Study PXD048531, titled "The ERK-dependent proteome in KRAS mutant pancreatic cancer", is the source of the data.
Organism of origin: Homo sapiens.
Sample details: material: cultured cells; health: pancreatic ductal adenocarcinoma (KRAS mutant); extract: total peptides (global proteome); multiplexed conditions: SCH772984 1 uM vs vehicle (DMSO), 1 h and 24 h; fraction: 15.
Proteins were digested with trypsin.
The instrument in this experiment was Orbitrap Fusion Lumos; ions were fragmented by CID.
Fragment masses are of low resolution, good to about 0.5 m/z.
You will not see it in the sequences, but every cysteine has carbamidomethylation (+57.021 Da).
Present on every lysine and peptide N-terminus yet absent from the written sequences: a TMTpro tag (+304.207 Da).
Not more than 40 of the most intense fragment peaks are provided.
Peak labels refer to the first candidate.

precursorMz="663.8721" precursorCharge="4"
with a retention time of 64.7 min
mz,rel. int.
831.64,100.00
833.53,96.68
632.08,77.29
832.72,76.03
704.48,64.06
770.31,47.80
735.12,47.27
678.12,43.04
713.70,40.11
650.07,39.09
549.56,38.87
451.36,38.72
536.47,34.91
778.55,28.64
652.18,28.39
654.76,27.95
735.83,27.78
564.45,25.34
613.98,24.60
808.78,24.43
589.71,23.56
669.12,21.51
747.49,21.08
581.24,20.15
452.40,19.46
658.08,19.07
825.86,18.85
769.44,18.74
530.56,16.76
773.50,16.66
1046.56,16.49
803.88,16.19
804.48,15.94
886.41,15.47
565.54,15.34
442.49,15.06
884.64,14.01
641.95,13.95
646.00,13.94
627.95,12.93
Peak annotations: 451.36 [y1+ +K], 442.49 [y2++ +K], 549.56 [y4++ +TI], 613.98 [y5++ +E], 678.12 [y6++ +Q], 735.83 [y7++ +D], 803.88 [y8++ +H], 536.47 [y8+++], 773.50 [b4+], 886.41 [b5+ +I], 1046.56 [b6+ +C], 650.07 [b8++ +HD], 713.70 [b9++ +Q], 778.55 [b10++ +E], 769.44 [b10-H2O++]
Top candidate: ASYFICHDQETIKK - secure, 99%
Modifications: only the fixed ones | Molecular formula: C101[13C]21H193N23[15N]6O33S | Theoretical neutral mass: 2651.4563 Da | Share of listed intensity explained: 32% | Source protein: Phosphopentomutase (PGM2, Q96G03) | Taxon: Homo sapiens | Measured neutral mass: 2651.459 Da | Order not shown by the fragments: A1-F4, T11-I12